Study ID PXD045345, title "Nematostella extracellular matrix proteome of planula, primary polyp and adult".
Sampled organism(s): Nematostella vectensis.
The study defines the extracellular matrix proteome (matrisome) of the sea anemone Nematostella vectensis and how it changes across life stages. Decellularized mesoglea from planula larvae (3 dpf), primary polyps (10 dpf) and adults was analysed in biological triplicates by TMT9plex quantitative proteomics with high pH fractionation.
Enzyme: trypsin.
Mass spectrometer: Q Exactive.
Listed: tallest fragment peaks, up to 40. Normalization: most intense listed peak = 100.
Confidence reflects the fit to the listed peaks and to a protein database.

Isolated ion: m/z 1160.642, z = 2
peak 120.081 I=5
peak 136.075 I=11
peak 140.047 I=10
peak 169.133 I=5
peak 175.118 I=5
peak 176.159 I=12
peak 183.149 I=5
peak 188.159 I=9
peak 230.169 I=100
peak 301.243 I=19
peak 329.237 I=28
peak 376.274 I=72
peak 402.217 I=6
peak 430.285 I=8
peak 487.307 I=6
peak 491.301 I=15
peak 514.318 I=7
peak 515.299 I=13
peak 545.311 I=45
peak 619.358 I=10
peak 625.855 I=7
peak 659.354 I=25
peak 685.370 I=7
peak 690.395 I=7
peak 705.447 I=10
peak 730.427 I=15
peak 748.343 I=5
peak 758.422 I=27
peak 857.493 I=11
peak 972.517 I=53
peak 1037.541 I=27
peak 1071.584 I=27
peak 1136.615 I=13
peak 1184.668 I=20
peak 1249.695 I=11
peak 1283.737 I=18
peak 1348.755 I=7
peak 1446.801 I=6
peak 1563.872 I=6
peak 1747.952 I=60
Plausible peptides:
1) (tmt)-VTDNVVDVIVYPSAQDK(tmt), near certain
Modifications: a TMT 6/10/11-plex tag on the N-terminus and a TMT 6/10/11-plex tag on K17
Calculated monoisotopic mass: 2319.2728 Da
Explained intensity: 77%
Cleavages seen: 15 of 16
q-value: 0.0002
Precursor neutral mass: 2319.269 Da
Stretches of unproven order: P12-S13
Peaks accounted for:
  136.08 imm(Y)
  230.17 tag ion
  301.24 a1
  329.24 b1
  376.27 y1
  430.29 b2
  491.30 y2
  545.31 b3
  619.36 y3
  659.35 b4
  690.40 y4
  730.43 a5
  758.42 b5
  857.49 b6
  972.52 b7
  1037.54 y7
  1071.58 b8
  1136.62 y8
  1184.67 b9
  1249.70 y9
  1283.74 b10
  1348.76 y10
  1446.80 b11